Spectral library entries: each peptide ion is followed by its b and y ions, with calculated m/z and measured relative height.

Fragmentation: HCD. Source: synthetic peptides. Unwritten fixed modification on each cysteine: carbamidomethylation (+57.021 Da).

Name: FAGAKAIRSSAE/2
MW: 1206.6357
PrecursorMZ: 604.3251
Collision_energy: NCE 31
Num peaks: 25
148.06 37 y1
219.10 12 y2
219.11 20 b2
276.13 39 b3
347.17 22 b4
408.25 3 b8^2
431.24 14 y8^2
466.76 14 y9^2
475.27 9 b5
495.27 100 y10^2
495.28 100 b10^2
530.79 95 y11^2
530.80 95 b11^2
546.30 9 b6
549.26 15 y5
659.39 5 b7
662.35 31 y6
733.38 75 y7
815.49 3 b8
861.48 45 y8
932.52 12 y9
989.54 36 y10
989.55 36 b10
1060.57 7 y11
1060.59 7 b11

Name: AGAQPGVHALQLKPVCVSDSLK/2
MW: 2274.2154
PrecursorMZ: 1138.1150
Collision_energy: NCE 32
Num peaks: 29
147.11 11 y1
200.10 26 b3
328.16 22 b4
347.23 15 y3
462.26 28 y4
482.24 8 b6
549.29 25 y5
581.30 11 b7
648.36 9 y6
718.36 36 b8
789.40 26 b9
808.39 23 y7
847.97 22 y15^2
902.48 20 b10
965.00 11 b19^2
974.54 73 y18^2
1004.51 100 y9
1008.52 7 b20^2
1030.54 45 b11
1132.60 25 y10
1143.63 28 b12
1245.69 18 y11
1271.72 33 b13
1373.75 11 y12
1486.83 18 y13
1557.87 15 y14
1694.93 20 y15
1929.00 7 b19
1948.07 10 y18

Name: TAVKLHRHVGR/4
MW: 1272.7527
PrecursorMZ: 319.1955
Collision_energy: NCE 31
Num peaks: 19
166.11 1 y3^2
173.09 4 b2
175.12 9 y1
232.14 7 y2
234.64 2 y4^2
254.48 1 y6^3
292.18 1 y7^3
312.69 8 y5^2
331.21 7 y3
334.87 12 y8^3
367.90 9 y9^3
381.22 43 y6^2
391.58 6 y10^3
437.76 92 y7^2
468.27 13 y4
472.28 1 b8^2
501.81 100 y8^2
551.34 9 y9^2
624.37 1 y5

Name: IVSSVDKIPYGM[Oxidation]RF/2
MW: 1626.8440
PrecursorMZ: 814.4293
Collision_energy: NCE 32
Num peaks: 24
213.16 34 b2
300.19 10 b3
322.19 3 y2
387.22 10 b4
486.29 5 b5
514.27 2 y8^2
526.24 4 y4
571.79 2 y9^2
601.32 11 b6
621.32 2 y10^2
664.84 4 y11^2
689.31 2 y5
708.35 18 y12^2
729.41 15 b7
731.89 2 b13^2
757.89 9 y13^2
786.36 100 y6
842.50 31 b8
899.44 20 y7
1027.54 11 y8
1142.57 17 y9
1241.63 5 y10
1328.67 4 y11
1415.70 11 y12

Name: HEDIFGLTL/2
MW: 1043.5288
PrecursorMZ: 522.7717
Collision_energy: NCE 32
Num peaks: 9
132.10 43 y1
233.15 86 y2
267.11 21 b2
382.14 11 b3
457.22 24 b8^2
495.22 42 b4
642.29 15 b5
699.31 100 b6
812.39 44 b7

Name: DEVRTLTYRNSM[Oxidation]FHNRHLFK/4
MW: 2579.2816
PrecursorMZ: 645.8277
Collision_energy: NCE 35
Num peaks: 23
147.11 100 y1
234.15 5 y5^3
245.08 27 b2
294.18 42 y2
301.15 3 b5^2
344.15 3 b3
407.27 6 y3
476.27 4 y7^2
500.25 5 b4
567.80 8 b9^2
623.32 4 y9^2
624.82 7 b10^2
660.67 4 y15^3
668.34 9 b11^2
679.66 19 b16^3
694.35 6 y16^3
714.38 7 b6
725.35 29 b17^3
741.85 6 b12^2
763.04 15 b18^3
812.07 12 b19^3
814.47 11 y6
815.43 8 b7

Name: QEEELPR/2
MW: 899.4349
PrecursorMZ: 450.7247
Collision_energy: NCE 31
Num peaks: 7
175.12 25 y1
258.11 6 b2
272.17 100 y2
385.26 48 y3
514.30 45 y4
643.34 66 y5
772.38 14 y6

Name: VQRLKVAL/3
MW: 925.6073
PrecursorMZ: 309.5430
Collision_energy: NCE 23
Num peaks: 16
132.10 12 y1
192.62 1 b3^2
203.14 11 y2
228.13 1 b2
249.16 1 b4^2
302.21 1 y3
313.21 5 b5^2
350.25 8 y6^2
362.75 5 b6^2
398.26 14 b7^2
414.28 100 y7^2
430.30 1 y4
497.32 1 b4
543.39 1 y5
625.41 13 b5
724.48 1 b6